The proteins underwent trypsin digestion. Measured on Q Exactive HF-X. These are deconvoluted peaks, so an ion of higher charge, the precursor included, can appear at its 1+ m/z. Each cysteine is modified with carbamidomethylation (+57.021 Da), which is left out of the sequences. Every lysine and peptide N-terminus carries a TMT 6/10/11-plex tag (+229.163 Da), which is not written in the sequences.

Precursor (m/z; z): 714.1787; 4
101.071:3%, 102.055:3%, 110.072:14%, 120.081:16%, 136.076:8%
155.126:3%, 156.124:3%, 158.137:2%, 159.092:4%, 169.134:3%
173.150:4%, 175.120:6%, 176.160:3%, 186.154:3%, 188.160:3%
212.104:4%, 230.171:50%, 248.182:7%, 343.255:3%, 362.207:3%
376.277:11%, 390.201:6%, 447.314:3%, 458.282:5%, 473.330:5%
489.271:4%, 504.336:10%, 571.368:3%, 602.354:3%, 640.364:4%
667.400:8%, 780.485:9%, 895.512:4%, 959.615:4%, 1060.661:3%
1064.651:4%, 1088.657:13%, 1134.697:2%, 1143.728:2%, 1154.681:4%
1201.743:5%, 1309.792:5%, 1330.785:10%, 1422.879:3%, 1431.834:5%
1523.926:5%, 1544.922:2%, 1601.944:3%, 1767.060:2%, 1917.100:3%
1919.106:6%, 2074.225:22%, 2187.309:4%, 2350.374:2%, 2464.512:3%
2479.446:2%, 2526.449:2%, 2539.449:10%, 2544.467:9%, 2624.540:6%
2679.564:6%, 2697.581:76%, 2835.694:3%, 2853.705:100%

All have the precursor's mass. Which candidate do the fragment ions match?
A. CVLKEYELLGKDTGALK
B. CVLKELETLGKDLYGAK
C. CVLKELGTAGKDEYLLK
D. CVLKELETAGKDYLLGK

Result: B, CVLKELETLGKDLYGAK. Match counts for b and y ions: 7 for A, 23 for B, 8 for C and 13 for D.

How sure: almost certain
Peak annotations: 376.277 y1; 447.314 y2; 504.336 y3; 667.400 y4; 780.485 y5; 895.512 y6; 1309.792 y8; 1422.879 y9; 1523.926 y10; 2464.512 y16; 390.201 b1; 489.271 b2; 602.354 b3; 959.615 b4; 1088.657 b5; 1201.743 b6; 1330.785 b7; 1431.834 b8; 1544.922 b9; 1601.944 b10; 2074.225 b12; 2187.309 b13; 2350.374 b14; 362.207 a1; 1060.661 a5; 2853.705 prec; 102.055 immonium E; 136.076 immonium Y; 230.171 intact tag